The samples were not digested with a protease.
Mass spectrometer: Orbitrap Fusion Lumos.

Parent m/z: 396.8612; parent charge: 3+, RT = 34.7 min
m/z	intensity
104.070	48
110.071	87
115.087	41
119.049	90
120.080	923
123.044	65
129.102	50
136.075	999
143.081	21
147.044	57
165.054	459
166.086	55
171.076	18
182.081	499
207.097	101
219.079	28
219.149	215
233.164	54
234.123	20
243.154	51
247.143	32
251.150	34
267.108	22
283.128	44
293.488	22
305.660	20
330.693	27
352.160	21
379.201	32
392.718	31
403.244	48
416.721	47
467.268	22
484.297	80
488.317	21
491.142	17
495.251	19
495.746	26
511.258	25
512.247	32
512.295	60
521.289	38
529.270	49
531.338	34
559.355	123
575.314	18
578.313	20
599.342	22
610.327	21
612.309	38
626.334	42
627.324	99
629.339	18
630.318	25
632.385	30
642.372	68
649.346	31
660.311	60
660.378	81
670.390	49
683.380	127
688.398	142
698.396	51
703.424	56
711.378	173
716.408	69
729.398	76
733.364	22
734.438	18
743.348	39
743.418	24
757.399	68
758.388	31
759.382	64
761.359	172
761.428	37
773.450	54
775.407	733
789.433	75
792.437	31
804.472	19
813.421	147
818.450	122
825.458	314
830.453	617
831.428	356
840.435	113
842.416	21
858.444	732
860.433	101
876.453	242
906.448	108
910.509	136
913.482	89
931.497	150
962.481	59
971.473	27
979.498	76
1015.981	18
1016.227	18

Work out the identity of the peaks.
imm. Y 136.075 | imm. F 120.080 | b6 775.407 | y1 182.081 | a2 219.149 | b7 906.448 | b5 660.378 | b6-H2O 757.399 | b5-H2O 642.372 | int. RKED 529.270 | b3 403.244 | y2 283.128 | b4 531.338 | b2 247.143 | b6-H2O^2 379.201 | y8-H2O^2 512.247 | b6-NH3 758.388 | a5 632.385 | b5^2 330.693 | b8-H2O^2 495.251

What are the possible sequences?
#1 FVRKEDMTY (99%)

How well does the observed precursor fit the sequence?
A theoretical m/z of 396.8621 puts the error at -2.3 ppm.

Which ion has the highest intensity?
The ion at m/z 136.075 is imm. Y, corresponding to the immonium ion of tyrosine.